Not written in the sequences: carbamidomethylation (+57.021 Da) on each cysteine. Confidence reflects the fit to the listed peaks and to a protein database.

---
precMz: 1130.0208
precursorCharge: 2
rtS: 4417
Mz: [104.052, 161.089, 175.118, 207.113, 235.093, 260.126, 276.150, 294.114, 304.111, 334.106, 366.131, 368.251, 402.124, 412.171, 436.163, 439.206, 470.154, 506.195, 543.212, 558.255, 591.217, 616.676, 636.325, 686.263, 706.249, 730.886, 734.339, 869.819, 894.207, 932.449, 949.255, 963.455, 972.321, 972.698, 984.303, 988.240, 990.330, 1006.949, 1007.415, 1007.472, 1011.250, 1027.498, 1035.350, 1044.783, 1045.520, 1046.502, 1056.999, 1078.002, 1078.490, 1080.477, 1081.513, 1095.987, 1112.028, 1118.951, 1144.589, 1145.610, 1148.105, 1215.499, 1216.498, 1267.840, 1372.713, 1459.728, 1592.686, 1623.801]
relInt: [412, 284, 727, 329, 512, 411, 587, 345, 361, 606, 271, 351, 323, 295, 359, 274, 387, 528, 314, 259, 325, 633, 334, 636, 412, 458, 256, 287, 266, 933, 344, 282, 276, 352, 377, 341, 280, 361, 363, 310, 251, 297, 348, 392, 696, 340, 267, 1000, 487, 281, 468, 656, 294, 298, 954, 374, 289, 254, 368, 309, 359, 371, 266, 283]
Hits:
#1 MDSTAMYSDIVLPTASHYEK: 90%
Error: +1.6 ppm
Share of listed intensity explained: 28%
From protein: Respiratory nitrate reductase subunit alpha (narG, I3R9M9)
Precursor neutral mass: 2258.027 Da
Order not fixed by the main ion series: M1-S3, T4-A5, M6-Y7, D9-I10, P13-T14, A15-H17, E19-K20
Fragment annotation: immonium M (104.052), y2+ (276.150), int DST (304.111), b3+ (334.106), y3+ (439.206), b5+ (506.195), y4-H2O+ (558.255), y6+ (734.339), y8+ (932.449), y17++ (963.455), y9-H2O+ (1027.498), y9+ (1045.520), y10+ (1144.589), y12+ (1372.713), y13+ (1459.728)

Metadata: The analysed material came from Haloferax mediterranei ATCC 33500. The sample: strain: R-4 (ATCC 33500); material: membrane fraction (detergent micelles); genotype: wild type; treatment: anaerobic with 50 mM nitrate (denitrifying); time: 6 days anaerobic incubation; medium: 20% salt water with 0.5% yeast extract; extract: Triton X-100 solubilised membrane proteins; method: reversed-phase peptide LC, positive ESI QTOF, Auto MS/MS. The protein sample was treated with trypsin for digestion. Fragmentation was done with CID.